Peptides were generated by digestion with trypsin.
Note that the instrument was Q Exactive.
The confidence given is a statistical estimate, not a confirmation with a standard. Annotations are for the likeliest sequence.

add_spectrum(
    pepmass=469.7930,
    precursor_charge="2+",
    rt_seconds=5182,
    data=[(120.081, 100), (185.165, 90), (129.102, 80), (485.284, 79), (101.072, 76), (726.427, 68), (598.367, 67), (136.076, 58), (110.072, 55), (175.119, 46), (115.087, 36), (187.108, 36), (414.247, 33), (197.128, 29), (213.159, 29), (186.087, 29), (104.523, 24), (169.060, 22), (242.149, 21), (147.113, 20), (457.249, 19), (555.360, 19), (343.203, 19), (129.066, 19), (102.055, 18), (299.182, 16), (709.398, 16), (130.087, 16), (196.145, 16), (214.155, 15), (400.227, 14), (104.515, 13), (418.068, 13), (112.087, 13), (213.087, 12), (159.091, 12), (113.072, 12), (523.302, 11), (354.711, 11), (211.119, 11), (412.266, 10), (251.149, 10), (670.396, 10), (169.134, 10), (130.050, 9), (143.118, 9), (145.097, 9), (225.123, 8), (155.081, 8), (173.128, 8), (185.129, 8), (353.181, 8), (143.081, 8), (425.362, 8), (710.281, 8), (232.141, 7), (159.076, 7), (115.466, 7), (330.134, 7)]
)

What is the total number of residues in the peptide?
It contains 9 residues.

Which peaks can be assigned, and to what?
y2+ = 187.108 | y3+ = 343.203 | y4+ = 414.247 | y5+ = 485.284 | y6+ = 598.367 | y7+ = 726.427 | b2+ = 213.159 | y7-NH3+ = 709.398 | a2+ = 185.165 | internal-AAR = 299.182 | internal-IAAR = 412.266 | imm. Q = 101.072 | imm. R-NH3 = 112.087

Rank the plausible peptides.
VIQIAARPA
Confidence: near certain, 99%
Other possibilities: none